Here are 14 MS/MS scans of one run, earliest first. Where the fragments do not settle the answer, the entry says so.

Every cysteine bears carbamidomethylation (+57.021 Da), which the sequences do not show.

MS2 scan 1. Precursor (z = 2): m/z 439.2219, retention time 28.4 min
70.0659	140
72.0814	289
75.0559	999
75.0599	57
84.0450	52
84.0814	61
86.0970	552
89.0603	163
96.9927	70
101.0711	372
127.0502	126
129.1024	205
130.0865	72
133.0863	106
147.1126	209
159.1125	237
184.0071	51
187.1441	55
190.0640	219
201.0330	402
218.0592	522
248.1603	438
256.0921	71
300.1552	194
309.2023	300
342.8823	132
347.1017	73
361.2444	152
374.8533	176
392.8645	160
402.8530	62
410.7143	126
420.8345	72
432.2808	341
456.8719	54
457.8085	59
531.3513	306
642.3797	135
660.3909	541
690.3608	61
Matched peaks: imm. L/I = 86.10 | y6+ = 660.39 | b2+ = 218.06 | y2+ = 248.16 | y4+ = 432.28 | y5+ = 531.35 | imm. V = 72.08 | a2+ = 190.06 | y1+ = 147.11 | y1-H2O+ = 129.10 | internal-EVA = 300.16 | y3+ = 361.24 | y6-H2O+ = 642.38 | y7++ = 410.71 | b3+ = 347.10 | y1-NH3+ = 130.09 | imm. K-NH3 = 84.08 | imm. E-H2O = 84.05
Matches:
1. GCEVALTK (90%)
Molecular formula: C36H64N10O13S | Share of listed intensity explained: 53%

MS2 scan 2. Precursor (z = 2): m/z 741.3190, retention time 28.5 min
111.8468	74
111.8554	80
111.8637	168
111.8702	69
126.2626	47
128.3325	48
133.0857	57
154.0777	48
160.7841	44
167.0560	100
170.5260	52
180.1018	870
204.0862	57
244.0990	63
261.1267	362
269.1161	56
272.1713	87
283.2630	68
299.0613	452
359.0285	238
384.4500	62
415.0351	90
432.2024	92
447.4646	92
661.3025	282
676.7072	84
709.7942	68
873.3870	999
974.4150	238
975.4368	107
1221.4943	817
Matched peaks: y7+ = 873.39 | y10+ = 1221.49 | b2+ = 261.13 | y5+ = 661.30 | y3+ = 432.20 | y2+ = 272.17
Matches:
1. IM(ox)SCTPDTQCPR (90%)
Molecular formula: C57H96N18O22S3 | Share of listed intensity explained: 44% | From protein: (E3-independent) E2 ubiquitin-conjugating enzyme UBE2O (Ube2o, Q6ZPJ3)

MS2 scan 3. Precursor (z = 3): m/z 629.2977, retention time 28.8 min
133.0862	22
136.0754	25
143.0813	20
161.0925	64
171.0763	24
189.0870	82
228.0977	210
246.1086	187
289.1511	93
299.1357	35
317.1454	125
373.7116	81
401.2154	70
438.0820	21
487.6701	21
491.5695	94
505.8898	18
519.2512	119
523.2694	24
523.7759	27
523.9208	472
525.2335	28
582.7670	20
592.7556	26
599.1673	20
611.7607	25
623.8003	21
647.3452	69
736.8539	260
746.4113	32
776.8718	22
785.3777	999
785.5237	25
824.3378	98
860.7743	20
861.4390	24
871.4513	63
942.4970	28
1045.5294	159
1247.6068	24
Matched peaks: y15++ = 785.38 | y14++ = 736.85 | b3-H2O+ = 228.10 | b3+ = 246.11 | y10+ = 1045.53 | b4+ = 317.15 | y5+ = 519.25 | b9-NH3+ = 824.34 | a4+ = 289.15 | b2+ = 189.09 | y7++ = 373.71 | y6+ = 647.35 | a2+ = 161.09 | b4-H2O+ = 299.14 | y7+ = 746.41 | internal-PPESN = 525.23 | y10++ M+1 = 523.78 | y10++ = 523.27 | b2-H2O+ = 171.08 | y8+ = 861.44 | y15-NH3++ = 776.87 | y12++ = 623.80
Matches:
1. TSGAPPESNPSDVKGEGTR (99%)
Molecular formula: C76H124N24O32 | Share of listed intensity explained: 73% | From protein: Neurofascin (Nfasc, Q810U3)

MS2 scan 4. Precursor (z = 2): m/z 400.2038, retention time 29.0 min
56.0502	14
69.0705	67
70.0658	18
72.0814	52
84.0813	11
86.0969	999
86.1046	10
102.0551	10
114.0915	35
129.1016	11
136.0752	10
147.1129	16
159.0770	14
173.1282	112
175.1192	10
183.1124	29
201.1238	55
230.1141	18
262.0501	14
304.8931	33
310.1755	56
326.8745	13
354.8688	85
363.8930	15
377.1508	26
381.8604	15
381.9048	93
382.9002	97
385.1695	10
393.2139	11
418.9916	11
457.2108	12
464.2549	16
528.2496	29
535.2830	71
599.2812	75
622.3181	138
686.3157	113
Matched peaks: imm. L/I = 86.10 | y6-CH4SO+ = 622.32 | y6+ = 686.32 | a2+ = 173.13 | y5+ = 599.28 | y5-CH4SO+ = 535.28 | y2+ = 310.18 | b2+ = 201.12 | y4+ = 528.25 | b2-H2O+ = 183.11 | internal-SAAM(ox) = 377.15 | internal-SAA = 230.11 | y1+ = 147.11 | internal-SA = 159.08 | y3+ = 457.21 | imm. K-NH3 = 84.08 | y3-CH4SO+ = 393.21 | y1-H2O+ = 129.10 | imm. Y = 136.08
Matches:
1. ISAAM(ox)YK (99%)
Molecular formula: C35H58N8O11S | Share of listed intensity explained: 74% | From protein: Cytoplasmic FMR1-interacting protein 2 (Cyfip2, Q5SQX6)

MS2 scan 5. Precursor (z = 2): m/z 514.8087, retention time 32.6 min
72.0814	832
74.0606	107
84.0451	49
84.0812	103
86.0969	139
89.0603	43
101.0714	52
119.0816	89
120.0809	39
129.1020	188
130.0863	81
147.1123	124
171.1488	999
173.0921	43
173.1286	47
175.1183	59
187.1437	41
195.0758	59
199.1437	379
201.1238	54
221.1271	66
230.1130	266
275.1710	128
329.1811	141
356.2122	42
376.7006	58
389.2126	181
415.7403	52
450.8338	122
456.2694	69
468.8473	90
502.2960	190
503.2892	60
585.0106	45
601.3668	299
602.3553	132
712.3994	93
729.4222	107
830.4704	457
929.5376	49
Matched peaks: a2+ = 171.15 | imm. V = 72.08 | y8+ = 830.47 | b2+ = 199.14 | y6+ = 601.37 | internal-TQ = 230.11 | y5+ = 502.30 | y1-H2O+ = 129.10 | y4+ = 389.21 | internal-VTQ = 329.18 | imm. L/I = 86.10 | y3+ = 275.17 | y1+ = 147.11 | imm. T = 74.06 | y7+ = 729.42 | imm. K-NH3 = 84.08 | y7-NH3+ = 712.40 | y1-NH3+ = 130.09 | y9-H2O++ = 456.27 | y2-NH3+ = 201.12 | imm. Q = 101.07 | y8++ = 415.74 | y9+ = 929.54 | imm. Q-NH3 = 84.05
Matches:
1. VVTQVINGAK (99%)
Molecular formula: C45H81N13O14 | Share of listed intensity explained: 83%

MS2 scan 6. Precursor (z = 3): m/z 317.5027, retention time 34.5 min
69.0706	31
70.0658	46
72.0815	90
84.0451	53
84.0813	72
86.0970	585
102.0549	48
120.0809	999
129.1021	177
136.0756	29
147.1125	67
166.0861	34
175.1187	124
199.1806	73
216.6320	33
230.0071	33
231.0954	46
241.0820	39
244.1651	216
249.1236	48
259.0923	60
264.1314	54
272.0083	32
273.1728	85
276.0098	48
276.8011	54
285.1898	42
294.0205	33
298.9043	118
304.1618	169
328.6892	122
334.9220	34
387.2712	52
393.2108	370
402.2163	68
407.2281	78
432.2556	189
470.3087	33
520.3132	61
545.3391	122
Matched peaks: imm. F = 120.08 | imm. L/I = 86.10 | y6-H2O++ = 393.21 | y3+ = 432.26 | y2+ = 304.16 | y1+ = 175.12 | y4+ = 545.34 | y5-H2O++ = 328.69 | y4++ = 273.17 | imm. K-NH3 = 84.08 | y6++ = 402.22 | internal-EE = 259.09 | imm. E-H2O = 84.05 | imm. E = 102.05 | a2+ = 249.12 | internal-EE-CO = 231.10 | internal-EE-H2O = 241.08 | y3++ = 216.63
Matches:
1. FEEIKER (99%)
Molecular formula: C42H67N11O14 | Share of listed intensity explained: 69% | From protein: Calcium-dependent secretion activator 1 (Cadps, Q80TJ1)

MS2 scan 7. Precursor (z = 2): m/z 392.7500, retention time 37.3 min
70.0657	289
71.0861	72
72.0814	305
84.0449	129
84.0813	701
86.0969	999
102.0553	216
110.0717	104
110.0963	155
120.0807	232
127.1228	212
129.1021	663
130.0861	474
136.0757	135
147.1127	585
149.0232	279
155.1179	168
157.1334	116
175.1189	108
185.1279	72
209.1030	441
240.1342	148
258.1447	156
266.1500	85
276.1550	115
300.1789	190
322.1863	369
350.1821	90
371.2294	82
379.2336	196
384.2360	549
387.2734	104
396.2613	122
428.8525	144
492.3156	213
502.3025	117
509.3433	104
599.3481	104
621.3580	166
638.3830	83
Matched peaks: imm. L/I = 86.10 | imm. K-NH3 = 84.08 | y1-H2O+ = 129.10 | y1+ = 147.11 | prec-NH3++ = 384.24 | y1-NH3+ = 130.09 | imm. V = 72.08 | imm. P = 70.07 | b3+ = 258.14 | b3-H2O+ = 240.13 | y4-H2O+ = 396.26 | b7+ = 638.38 | b4+ = 371.23
Matches:
1. TGVLAVPK (45%)
2. anything else (55%)

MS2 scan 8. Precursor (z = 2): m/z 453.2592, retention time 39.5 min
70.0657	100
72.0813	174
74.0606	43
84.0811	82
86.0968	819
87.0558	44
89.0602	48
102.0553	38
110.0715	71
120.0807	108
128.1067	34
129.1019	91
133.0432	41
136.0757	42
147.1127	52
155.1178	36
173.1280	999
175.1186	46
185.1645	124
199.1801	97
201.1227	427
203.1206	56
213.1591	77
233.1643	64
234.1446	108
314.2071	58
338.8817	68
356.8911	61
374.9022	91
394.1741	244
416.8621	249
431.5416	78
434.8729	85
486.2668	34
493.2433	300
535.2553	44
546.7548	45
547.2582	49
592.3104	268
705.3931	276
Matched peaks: a2+ = 173.13 | imm. L/I = 86.10 | b2+ = 201.12 | y4+ = 493.24 | y6+ = 705.39 | y5+ = 592.31 | y3+ = 394.17 | imm. V = 72.08 | internal-LV-CO = 185.16 | y2+ = 234.14 | y1-H2O+ = 129.10 | imm. K-NH3 = 84.08 | internal-LV = 213.16 | b3+ = 314.21 | y1+ = 147.11 | imm. C(cam) = 133.04
Matches:
1. SLLVVCSK (99%)
Molecular formula: C39H72N10O12S | Share of listed intensity explained: 72% | From protein: WD repeat-containing protein 7 (Wdr7, Q920I9)

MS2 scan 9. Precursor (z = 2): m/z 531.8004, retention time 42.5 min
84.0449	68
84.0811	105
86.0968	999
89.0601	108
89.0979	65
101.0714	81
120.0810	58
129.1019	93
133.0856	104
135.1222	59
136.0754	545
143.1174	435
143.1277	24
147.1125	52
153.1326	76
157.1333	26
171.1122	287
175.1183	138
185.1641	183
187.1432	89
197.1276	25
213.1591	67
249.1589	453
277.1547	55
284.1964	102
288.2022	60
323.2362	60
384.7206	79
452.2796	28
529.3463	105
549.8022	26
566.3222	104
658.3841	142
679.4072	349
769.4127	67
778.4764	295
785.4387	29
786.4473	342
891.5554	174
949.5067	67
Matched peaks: imm. L/I = 86.10 | imm. Y = 136.08 | a2+ = 249.16 | y6+ = 786.45 | y5+ = 658.38 | y1+ = 175.12 | y4+ = 529.35 | imm. Q = 101.07 | y6-H2O++ = 384.72 | imm. E-H2O = 84.04 | y7+ = 949.51 | y6-NH3+ = 769.41 | y2+ = 288.20 | b2+ = 277.15
Matches:
1. LYQELQIR (99%)
Molecular formula: C48H79N13O14 | Share of listed intensity explained: 51% | From protein: Apoptosis-stimulating of p53 protein 1 (Ppp1r13b, Q62415)

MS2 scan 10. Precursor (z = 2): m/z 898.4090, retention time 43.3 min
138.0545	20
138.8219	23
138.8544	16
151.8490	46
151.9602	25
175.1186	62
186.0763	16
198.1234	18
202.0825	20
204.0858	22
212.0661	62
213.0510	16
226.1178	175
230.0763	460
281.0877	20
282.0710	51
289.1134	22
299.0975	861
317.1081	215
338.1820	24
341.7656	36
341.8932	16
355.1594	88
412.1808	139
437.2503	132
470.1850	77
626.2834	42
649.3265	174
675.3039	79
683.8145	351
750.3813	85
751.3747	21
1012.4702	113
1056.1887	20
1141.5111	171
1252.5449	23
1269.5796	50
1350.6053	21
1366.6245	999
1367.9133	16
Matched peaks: y11+ = 1366.62 | b3-H2O+ = 299.10 | b2+ = 230.08 | y11++ = 683.81 | b3+ = 317.11 | internal-PQ = 226.12 | y5+ = 649.33 | y9+ = 1141.51 | b4-H2O+ = 412.18 | y3+ = 437.25 | y8+ = 1012.47 | internal-PQE = 355.16 | y6+ = 750.38 | y11-NH3++ = 675.30 | internal-PQED = 470.19 | b2-H2O+ = 212.07 | y1+ = 175.12 | y10+ = 1269.58 | y10-H2O++ = 626.28 | y2+ = 338.18 | y10-NH3+ = 1252.54 | a3+ = 289.11 | a2+ = 202.08 | internal-PQ-CO = 198.12 | b2-NH3+ = 213.05
Matches:
1. NDSIPQEDFTPDVYR (99%)
Molecular formula: C78H114N20O29 | Share of listed intensity explained: 92% | From protein: 1-phosphatidylinositol 4,5-bisphosphate phosphodiesterase beta-1 (Plcb1, Q9Z1B3)

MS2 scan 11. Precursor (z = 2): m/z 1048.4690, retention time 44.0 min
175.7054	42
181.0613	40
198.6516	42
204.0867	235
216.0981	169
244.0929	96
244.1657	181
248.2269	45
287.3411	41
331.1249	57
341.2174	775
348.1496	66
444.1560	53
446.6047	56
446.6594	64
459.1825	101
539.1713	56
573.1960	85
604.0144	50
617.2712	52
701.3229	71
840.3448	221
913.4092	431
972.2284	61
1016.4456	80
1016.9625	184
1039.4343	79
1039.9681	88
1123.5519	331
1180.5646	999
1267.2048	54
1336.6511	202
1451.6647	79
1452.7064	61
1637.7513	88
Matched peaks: y11+ = 1180.56 | y3+ = 341.22 | y8+ = 913.41 | y10+ = 1123.55 | y13+ = 1336.65 | y2+ = 244.17 | b2+ = 216.10 | b4+ = 459.18 | internal-QD = 244.09 | y15+ = 1637.75 | prec-NH3++ = 1039.97 | internal-PDCAE = 573.20 | y14+ = 1451.66 | y6+ = 701.32 | b3+ = 331.12 | internal-PDCA = 444.16
Matches:
1. SQDQWDGVGPLPDCAEPPK (99%)
Molecular formula: C90H134N24O32S | Share of listed intensity explained: 71% | From protein: Catenin delta-2 (Ctnnd2, O35927)

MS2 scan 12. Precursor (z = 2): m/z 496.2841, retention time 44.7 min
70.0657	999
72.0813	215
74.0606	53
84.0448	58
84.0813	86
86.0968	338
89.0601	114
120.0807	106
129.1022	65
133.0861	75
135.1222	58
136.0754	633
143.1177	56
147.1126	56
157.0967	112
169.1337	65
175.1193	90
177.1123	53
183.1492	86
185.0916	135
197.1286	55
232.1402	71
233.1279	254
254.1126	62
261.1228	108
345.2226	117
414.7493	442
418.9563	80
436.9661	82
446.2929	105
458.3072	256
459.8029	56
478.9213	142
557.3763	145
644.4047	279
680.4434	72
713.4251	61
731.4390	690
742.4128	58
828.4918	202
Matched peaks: imm. P = 70.07 | y7+ = 731.44 | imm. Y = 136.08 | y8++ = 414.75 | imm. L/I = 86.10 | y6+ = 644.40 | y4+ = 458.31 | a2+ = 233.13 | imm. V = 72.08 | y8+ = 828.49 | y5+ = 557.38 | internal-PS = 185.09 | y3+ = 345.22 | internal-PS-CO = 157.10 | b2+ = 261.12 | y1+ = 175.12 | y2+ = 232.14 | y7-H2O+ = 713.43 | b7-H2O+ = 742.41
Matches:
1. YPSSVLLGR (99%)
Molecular formula: C45H74N12O13 | Share of listed intensity explained: 77% | From protein: Reticulon-3 (Rtn3, Q9ES97)

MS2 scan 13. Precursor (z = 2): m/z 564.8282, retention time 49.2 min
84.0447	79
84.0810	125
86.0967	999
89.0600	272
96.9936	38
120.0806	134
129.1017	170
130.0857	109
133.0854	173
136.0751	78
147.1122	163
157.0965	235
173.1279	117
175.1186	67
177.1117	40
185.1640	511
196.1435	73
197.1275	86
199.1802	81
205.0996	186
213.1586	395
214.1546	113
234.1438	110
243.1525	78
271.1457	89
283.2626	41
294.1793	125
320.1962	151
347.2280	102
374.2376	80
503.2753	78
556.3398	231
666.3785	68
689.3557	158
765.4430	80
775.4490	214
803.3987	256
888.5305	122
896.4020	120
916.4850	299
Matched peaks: imm. L/I = 86.10 | a2+ = 185.16 | b2+ = 213.16 | y7+ = 916.49 | y6+ = 803.40 | y1-H2O+ = 129.10 | y1+ = 147.11 | y5+ = 689.36 | imm. K-NH3 = 84.08 | y1-NH3+ = 130.09 | y3+ = 374.24 | imm. E-H2O = 84.04 | y4+ = 503.28
Matches:
1. VLLNWEQVK (99%)
Molecular formula: C53H85N13O14 | Share of listed intensity explained: 51% | From protein: Contactin-3 (Cntn3, Q07409)

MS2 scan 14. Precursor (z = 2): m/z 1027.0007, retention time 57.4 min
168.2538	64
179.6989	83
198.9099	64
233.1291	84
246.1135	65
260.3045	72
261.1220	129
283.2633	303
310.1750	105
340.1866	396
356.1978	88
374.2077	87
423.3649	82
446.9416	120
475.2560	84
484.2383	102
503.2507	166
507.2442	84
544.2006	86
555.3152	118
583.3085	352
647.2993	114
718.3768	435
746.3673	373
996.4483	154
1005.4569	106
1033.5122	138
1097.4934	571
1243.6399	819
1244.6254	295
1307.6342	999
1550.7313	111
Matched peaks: y11+ = 1307.63 | y11-CH4SO+ = 1243.64 | y9+ = 1097.49 | a7+ = 718.38 | internal-PLE = 340.19 | b7+ = 746.37 | internal-PLESGV = 583.31 | b4+ = 503.25 | b2+ = 261.12 | b6+ = 647.30 | y2+ = 310.18 | internal-PLESG = 484.24 | b3-H2O+ = 356.20 | b3+ = 374.21 | internal-PSPM(ox)D = 544.20 | a2+ = 233.13 | a4+ = 475.26
Matches:
1. YPLESGVPLPSPM(ox)DLMYK (45%)
2. YPLESGVPLPSPMDLM(ox)YK (45%)

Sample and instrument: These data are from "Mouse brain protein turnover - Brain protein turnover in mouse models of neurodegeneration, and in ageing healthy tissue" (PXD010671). organism=Mus musculus. Mice fed 13C6-lysine diet for 6-8 days; tissue fractionated, proteins detergent-extracted, SDS-PAGE, 16 gel slices in-gel trypsin digested; nanoLC C18 120 min gradient, Q Exactive Plus DDA HCD; SILAM turnover and label-free quantification in MaxQuant. The sample: medium: heavy lysine (13C6-lysine) diet. For digestion, trypsin was used. Fragmentation: HCD.